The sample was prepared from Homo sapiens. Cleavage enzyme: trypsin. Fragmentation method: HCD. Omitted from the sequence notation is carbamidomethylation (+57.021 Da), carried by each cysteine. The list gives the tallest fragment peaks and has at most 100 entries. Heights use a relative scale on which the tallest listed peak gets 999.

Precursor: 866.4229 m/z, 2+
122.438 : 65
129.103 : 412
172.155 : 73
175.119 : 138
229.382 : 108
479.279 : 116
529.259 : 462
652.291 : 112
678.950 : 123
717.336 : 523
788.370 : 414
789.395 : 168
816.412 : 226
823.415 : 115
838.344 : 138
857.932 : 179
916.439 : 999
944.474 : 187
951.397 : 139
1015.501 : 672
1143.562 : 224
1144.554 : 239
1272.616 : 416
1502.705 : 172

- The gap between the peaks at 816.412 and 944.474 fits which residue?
  That is a gap of 128.062, so it matches glutamine (Q) (residue mass 128.059).

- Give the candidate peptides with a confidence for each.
  KTTEEQVQASTPCPR (0.99)

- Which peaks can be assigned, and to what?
  * 175.119 = y1
* 529.259 = y4
* 717.336 = b6
* 788.370 = y7
* 816.412 = b7
* 916.439 = y8
* 944.474 = b8
* 1015.501 = b9
* 1143.562 = y10
* 1272.616 = y11
* 1502.705 = y13

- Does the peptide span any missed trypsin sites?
  Cleavage was missed after K1, for a total of 1.

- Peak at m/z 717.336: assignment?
  Assignment for m/z 717.336: b6, i.e. the first 6 residues (KTTEEQ), charge 1+.

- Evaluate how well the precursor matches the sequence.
  The calculated m/z comes out at 866.4202, for an error of +3.2 ppm.